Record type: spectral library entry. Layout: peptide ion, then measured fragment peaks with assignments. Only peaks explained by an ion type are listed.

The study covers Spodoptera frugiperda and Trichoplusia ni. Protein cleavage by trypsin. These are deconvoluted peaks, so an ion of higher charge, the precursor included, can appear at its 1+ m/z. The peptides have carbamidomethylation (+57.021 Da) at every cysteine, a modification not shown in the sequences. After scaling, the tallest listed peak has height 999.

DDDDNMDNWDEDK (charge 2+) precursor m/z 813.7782
peak(129.102, 470) y1-H2O
peak(130.086, 271) y1-NH3
peak(147.113, 493) y1
peak(159.091, 200) imm W
peak(203.066, 660) a2
peak(213.050, 76) b2-H2O
peak(230.077, 239) int. DN
peak(231.061, 999) b2
peak(244.129, 89) y2-H2O
peak(245.076, 74) int. DE
peak(262.139, 751) y2
peak(273.135, 71) int. NW-CO
peak(301.130, 93) int. NW
peak(302.111, 74) int. WD
peak(328.077, 227) b3-H2O
peak(345.103, 146) int. DDN
peak(346.087, 396) b3
peak(361.117, 101) int. DNM
peak(373.171, 557) y3-H2O
peak(391.181, 329) y3
peak(416.155, 106) int. DNW
peak(443.104, 150) b4-H2O
peak(461.114, 207) b4
peak(488.195, 67) y4-H2O
peak(506.209, 764) y4
peak(546.183, 91) int. WDED
peak(558.131, 173) b5-NH3
peak(575.154, 83) b5
peak(692.288, 412) y5
peak(706.196, 68) b6
peak(789.305, 99) y6-NH3
peak(806.330, 516) y6
peak(904.329, 96) y7-NH3
peak(921.356, 725) y7
peak(1052.396, 329) y8
peak(1166.439, 134) y9
Certainty: 99%

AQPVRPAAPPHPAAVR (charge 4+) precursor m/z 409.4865
peak(110.072, 330) imm H
peak(112.087, 24) imm R-NH3
peak(158.092, 43) y1-NH3
peak(175.119, 337) y1
peak(183.077, 214) b2-NH3
peak(200.103, 175) b2
peak(240.134, 86) int. PAA
peak(339.205, 29) int. PAAV
peak(353.230, 41) int. PVR
peak(416.262, 135) y4
peak(496.288, 53) y5-NH3
peak(513.312, 999) y5
peak(521.321, 41) int. PVRPA
peak(592.357, 848) int. PVRPAA
peak(650.374, 110) y6
peak(703.391, 32) b7-NH3
peak(747.426, 108) y7
peak(844.480, 67) y8
peak(1435.828, 69) y14
Certainty: 99%

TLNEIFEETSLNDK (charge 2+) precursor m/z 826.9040
peak(120.081, 105) imm F
peak(129.102, 95) y1-H2O
peak(130.086, 46) y1-NH3
peak(147.113, 104) y1
peak(187.144, 999) a2
peak(197.129, 35) b2-H2O
peak(201.123, 117) int. SL
peak(215.139, 370) b2
peak(216.098, 153) int. NE-CO
peak(226.082, 177) int. NE-H2O
peak(228.134, 85) int. LN
peak(244.093, 557) int. NE
peak(262.141, 117) y2
peak(277.118, 96) int. FE
peak(311.171, 43) b3-H2O
peak(312.154, 61) b3-NH3
peak(329.182, 218) b3
peak(339.166, 62) int. LNE-H2O
peak(357.177, 270) int. LNE
peak(359.156, 89) y3-NH3
peak(376.183, 290) y3
peak(406.160, 63) int. FEE
peak(440.215, 66) b4-H2O
peak(441.198, 97) b4-NH3
peak(458.224, 281) b4
peak(472.240, 32) y4-NH3
peak(489.266, 146) y4
peak(507.209, 33) int. FEET
peak(571.314, 30) b5
peak(576.301, 189) y5
peak(677.347, 200) y6
peak(788.376, 61) y7-H2O
peak(806.389, 162) y7
peak(917.422, 42) y8-H2O
peak(935.431, 211) y8
peak(1065.480, 48) y9-NH3
peak(1082.500, 583) y9
peak(1195.585, 181) y10
peak(1324.624, 54) y11
peak(1438.671, 90) y12
Certainty: 99%

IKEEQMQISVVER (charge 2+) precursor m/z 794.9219
peak(158.092, 52) y1-NH3
peak(175.119, 495) y1
peak(240.134, 142) int. KE-H2O
peak(242.186, 222) b2
peak(258.146, 52) int. KE
peak(304.162, 99) y2
peak(353.218, 68) b3-H2O
peak(369.141, 95) int. EEQ-H2O
peak(371.229, 195) b3
peak(387.153, 78) int. EEQ
peak(403.230, 144) y3
peak(502.299, 73) y4
peak(589.331, 375) y5
peak(702.415, 272) y6
peak(813.449, 60) y7-NH3
peak(961.514, 551) y8
peak(1072.548, 105) y9-NH3
peak(1089.573, 443) y9
peak(1200.602, 71) y10-H2O
peak(1218.615, 522) y10
peak(1329.645, 182) y11-H2O
peak(1347.658, 999) y11
peak(1475.754, 461) y12
peak(1588.838, 266) prec
Certainty: 99%